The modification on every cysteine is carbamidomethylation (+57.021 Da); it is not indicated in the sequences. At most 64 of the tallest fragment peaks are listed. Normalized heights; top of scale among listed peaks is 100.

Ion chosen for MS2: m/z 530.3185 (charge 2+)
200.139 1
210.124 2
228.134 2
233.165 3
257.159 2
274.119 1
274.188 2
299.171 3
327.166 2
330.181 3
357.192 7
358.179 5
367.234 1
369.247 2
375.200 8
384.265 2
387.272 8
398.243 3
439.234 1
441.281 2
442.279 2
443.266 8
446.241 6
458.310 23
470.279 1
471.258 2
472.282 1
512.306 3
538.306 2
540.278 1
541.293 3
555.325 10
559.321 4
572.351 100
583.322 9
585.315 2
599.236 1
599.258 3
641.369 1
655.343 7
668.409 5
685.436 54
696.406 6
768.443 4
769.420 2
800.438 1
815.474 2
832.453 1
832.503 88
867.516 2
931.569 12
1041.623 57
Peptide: QVFINALVR
Certainty: 0.99
Modified residues: none
Molecular formula: C49H82N14O12
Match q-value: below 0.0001
Protein: Valine--tRNA ligase (valS, Q9A8N3)
Position in protein: 534-542
Taxon: Caulobacter vibrioides
Neutral mass: 1058.622 Da
Identified fragments: 200.139 -> a2 | 210.124 -> b2-H2O | 228.134 -> b2 | 257.159 -> y2-NH3 | 274.188 -> y2 | 299.171 -> internal INA | 357.192 -> b3-H2O | 358.179 -> b3-NH3 | 375.200 -> b3 | 387.272 -> y3 | 398.243 -> internal NALV | 441.281 -> y4-NH3 | 446.241 -> internal FINA | 458.310 -> y4 | 470.279 -> b4-H2O | 471.258 -> b4-NH3 | 555.325 -> y5-NH3 | 572.351 -> y5 | 668.409 -> y6-NH3 | 685.436 -> y6 | 768.443 -> b7-H2O | 769.420 -> b7-NH3 | 815.474 -> y7-NH3 | 832.503 -> y7 | 867.516 -> b8-H2O | 931.569 -> y8

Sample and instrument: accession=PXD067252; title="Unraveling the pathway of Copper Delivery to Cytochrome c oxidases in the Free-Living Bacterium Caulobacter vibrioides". Organism: Caulobacter vibrioides NA1000. Sample details: strain: NA1000; material: whole cells. Protein digestion was performed with trypsin. Which instrument? timsTOF Pro.